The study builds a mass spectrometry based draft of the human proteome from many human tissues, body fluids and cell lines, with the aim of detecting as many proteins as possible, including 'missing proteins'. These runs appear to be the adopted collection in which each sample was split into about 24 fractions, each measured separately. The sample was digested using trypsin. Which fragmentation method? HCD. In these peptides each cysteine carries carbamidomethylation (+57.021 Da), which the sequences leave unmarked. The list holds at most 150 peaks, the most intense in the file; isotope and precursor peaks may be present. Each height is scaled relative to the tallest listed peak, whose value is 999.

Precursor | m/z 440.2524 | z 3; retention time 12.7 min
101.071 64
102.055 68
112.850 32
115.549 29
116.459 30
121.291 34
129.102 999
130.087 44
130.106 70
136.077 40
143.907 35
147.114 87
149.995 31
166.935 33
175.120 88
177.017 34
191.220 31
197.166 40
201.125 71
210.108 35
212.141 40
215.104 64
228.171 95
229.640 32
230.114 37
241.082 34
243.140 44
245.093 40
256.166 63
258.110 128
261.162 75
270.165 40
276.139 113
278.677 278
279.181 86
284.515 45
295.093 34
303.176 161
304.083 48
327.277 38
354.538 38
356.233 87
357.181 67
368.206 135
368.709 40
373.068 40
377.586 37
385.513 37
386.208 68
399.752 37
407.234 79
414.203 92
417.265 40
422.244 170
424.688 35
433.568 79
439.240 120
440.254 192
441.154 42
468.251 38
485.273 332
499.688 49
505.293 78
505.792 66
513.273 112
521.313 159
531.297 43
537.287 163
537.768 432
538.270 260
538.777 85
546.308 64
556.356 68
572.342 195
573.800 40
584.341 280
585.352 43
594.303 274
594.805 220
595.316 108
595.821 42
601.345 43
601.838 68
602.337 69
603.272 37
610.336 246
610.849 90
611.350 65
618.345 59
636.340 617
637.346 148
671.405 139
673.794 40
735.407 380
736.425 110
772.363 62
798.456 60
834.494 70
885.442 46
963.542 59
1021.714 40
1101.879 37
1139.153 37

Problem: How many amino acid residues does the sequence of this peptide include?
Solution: 11 residues.

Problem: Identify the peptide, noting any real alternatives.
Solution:
* VKQEVVDVM[Oxidation]KK	almost certain

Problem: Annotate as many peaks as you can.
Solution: 147.114: y1+, 422.244: y3+, 521.313: y4+, 261.162: y4++, 636.340: y5+, 735.407: y6+, 368.206: y6++, 610.336: y10++, 228.171: b2+, 356.233: b3+, 485.273: b4+, 243.140: b4++, 584.341: b5+, 129.102: y1-H2O+, 130.087: y1-NH3+, 572.342: y5-CH4SO+, 537.287: y9-H2O++, 468.251: b4-NH3+, 440.254: prec+++, 101.071: immonium Q, 102.055: immonium E, 130.106: y1-H2O+ iso1, 368.709: y6++ iso1, 637.346: y5+ iso1

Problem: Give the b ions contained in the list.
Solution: b2, b3, b4 and b5.

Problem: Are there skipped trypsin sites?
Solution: 2: after K2 and K10.